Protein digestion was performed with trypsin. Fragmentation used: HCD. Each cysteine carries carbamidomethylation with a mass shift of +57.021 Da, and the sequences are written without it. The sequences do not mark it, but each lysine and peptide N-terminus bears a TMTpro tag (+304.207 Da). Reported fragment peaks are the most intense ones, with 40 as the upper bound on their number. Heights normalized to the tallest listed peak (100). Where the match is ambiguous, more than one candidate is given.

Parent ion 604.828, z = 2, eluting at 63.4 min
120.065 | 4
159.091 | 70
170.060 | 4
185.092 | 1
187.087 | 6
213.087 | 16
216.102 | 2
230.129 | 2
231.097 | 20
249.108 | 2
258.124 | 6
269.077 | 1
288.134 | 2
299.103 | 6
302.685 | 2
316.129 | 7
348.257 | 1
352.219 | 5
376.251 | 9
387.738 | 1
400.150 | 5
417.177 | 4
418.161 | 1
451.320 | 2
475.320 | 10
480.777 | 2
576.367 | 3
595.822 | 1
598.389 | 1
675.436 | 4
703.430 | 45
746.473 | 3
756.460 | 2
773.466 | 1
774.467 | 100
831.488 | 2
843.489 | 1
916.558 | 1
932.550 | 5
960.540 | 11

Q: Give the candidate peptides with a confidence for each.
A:
#1 AVEVAWET	99%

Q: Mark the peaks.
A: 120.065 is y1 | 159.091 is W immonium | 230.129 is int AW-CO | 231.097 is y2-H2O | 249.108 is y2 | 258.124 is int AW | 288.134 is int WE-CO | 316.129 is int WE | 348.257 is a1 | 376.251 is b1 | 417.177 is y3-H2O | 475.320 is b2 | 576.367 is a3 | 595.822 is precursor-H2O++ | 675.436 is a4 | 703.430 is b4 | 746.473 is a5 | 756.460 is b5-H2O | 774.467 is b5 | 932.550 is a6 | 960.540 is b6

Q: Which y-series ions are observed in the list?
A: y1 and y2.

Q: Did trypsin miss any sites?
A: No missed sites.

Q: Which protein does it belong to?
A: Dynamin-like GTPase OPA1, mitochondrial (Opa1, P58281), residues 669 to 676; number of other genes with the same peptide: 1.